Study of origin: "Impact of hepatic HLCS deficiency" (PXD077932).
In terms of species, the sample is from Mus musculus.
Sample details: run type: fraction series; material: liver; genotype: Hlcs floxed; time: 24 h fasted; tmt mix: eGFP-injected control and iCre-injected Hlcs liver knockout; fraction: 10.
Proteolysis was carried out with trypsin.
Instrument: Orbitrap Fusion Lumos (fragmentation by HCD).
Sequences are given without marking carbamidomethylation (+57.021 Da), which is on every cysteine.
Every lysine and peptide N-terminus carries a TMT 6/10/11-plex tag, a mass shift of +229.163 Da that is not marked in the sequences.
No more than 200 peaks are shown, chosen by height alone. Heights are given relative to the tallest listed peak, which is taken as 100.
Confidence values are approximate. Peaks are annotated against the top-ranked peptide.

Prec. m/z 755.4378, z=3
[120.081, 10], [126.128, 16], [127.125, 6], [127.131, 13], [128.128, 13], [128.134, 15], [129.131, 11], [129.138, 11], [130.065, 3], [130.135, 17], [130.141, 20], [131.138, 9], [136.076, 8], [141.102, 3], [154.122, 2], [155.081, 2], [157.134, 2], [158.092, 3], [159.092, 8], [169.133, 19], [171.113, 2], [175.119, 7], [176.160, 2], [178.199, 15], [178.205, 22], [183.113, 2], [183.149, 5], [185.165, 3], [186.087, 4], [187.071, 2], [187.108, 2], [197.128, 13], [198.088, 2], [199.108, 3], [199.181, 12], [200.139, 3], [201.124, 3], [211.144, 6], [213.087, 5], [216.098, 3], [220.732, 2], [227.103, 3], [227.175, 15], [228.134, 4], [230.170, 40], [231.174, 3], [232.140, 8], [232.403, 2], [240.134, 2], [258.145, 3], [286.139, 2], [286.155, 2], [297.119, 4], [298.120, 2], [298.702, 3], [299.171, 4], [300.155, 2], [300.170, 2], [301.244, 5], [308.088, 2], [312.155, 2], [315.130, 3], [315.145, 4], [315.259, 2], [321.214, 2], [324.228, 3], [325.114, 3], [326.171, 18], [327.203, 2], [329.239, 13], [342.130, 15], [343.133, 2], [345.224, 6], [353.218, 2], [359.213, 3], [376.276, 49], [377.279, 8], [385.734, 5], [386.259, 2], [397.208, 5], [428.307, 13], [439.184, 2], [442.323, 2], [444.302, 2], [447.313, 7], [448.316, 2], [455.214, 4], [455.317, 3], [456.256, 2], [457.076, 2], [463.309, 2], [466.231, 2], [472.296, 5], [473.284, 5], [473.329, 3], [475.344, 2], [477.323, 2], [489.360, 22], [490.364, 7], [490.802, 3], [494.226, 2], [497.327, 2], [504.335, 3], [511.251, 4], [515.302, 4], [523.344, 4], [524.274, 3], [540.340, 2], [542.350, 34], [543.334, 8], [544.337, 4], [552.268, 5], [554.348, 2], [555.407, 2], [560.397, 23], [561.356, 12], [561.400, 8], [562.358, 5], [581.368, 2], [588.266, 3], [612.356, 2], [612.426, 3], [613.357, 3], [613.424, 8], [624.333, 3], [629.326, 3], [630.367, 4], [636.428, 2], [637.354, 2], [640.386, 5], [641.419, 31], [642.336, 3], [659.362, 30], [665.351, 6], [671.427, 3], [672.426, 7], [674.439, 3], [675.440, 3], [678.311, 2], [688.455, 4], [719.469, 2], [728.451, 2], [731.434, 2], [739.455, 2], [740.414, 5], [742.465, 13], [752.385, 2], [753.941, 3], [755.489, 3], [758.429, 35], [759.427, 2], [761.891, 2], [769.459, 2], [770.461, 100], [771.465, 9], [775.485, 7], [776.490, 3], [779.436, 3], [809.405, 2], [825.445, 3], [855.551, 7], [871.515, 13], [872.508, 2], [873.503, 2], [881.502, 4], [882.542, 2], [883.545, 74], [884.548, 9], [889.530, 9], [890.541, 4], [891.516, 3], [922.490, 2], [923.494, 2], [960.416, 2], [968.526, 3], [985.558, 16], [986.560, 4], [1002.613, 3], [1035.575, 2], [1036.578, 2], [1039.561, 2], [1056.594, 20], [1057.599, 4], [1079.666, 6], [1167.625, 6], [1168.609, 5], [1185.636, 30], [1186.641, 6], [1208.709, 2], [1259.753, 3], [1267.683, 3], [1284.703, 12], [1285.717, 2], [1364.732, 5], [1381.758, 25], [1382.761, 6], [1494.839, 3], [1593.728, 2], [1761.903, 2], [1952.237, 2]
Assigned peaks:
* 175.119 = y1 +R
* 232.140 = y2 +G
* 345.224 = y3 +L
* 473.284 = y4 +Q
* 659.362 = y5 +W
* 758.429 = y6 +V
* 871.515 = y7 +L
* 985.558 = y8 +N
* 1056.594 = y9 +A
* 1185.636 = y10 +E
* 1284.703 = y11 +V
* 1381.758 = y12 +P
* 1494.839 = y13 +L
* 329.239 = b1 +V
* 428.307 = b2 +V
* 542.350 = b3 +N
* 641.419 = b4 +V
* 770.461 = b5 +E
* 883.545 = b6 +L
* 1079.666 = b8 +PV
* 1208.709 = b9 +E
* 158.092 = y1-NH3
* 456.256 = y4-NH3
* 642.336 = y5-NH3
* 1039.561 = y9-NH3
* 1167.625 = y10-H2O
* 1168.609 = y10-NH3
* 1267.683 = y11-NH3
* 1364.732 = y12-NH3
* 301.244 = a1
* 613.424 = a4
* 742.465 = a5
* 855.551 = a6
* 169.133 = int PV-CO
* 171.113 = int LG
* 183.149 = int LP-CO
* 186.087 = int AN
* 197.128 = int PV
* 200.139 = int NL-CO
* 211.144 = int LP
* 228.134 = int NL
* 286.155 = int VW
* 297.119 = int EAN-H2O
* 299.171 = int ANL
* 300.155 = int VEA
* 315.130 = int EAN
* 315.145 = int WQ
* 326.171 = int PVE
* 327.203 = int NLV
* 397.208 = int PVEA
* 511.251 = int PVEAN
* 624.333 = int PVEANL
* 159.092 = immonium W
* 230.170 = intact tag
* 126.128 = reporter
* 127.125 = reporter
* 127.131 = reporter
* 128.128 = reporter
* 128.134 = reporter
* 129.131 = reporter
* 129.138 = reporter
* 130.135 = reporter
* 130.141 = reporter
* 131.138 = reporter
* 231.174 = intact tag M+1
* 759.427 = y6 M+1
* 771.465 = b5 M+1
* 884.548 = b6 M+1
* 986.560 = y8 M+1
* 1057.599 = y9 M+1
* 1186.641 = y10 M+1
* 1285.717 = y11 M+1
* 1382.761 = y12 M+1
Leading candidate: VVNVELPVEANLVWQLGR
ID confidence: 99%
Other possibilities: -
Modified residues: only the fixed ones; Formula: C101[13C]4H171N26[15N]O28; Calculated mass: 2263.2891 Da; Mass error: +1.1 ppm; Bond coverage: 17 of 17; Measured neutral mass: 2263.292 Da; Order not fixed by the main ion series: none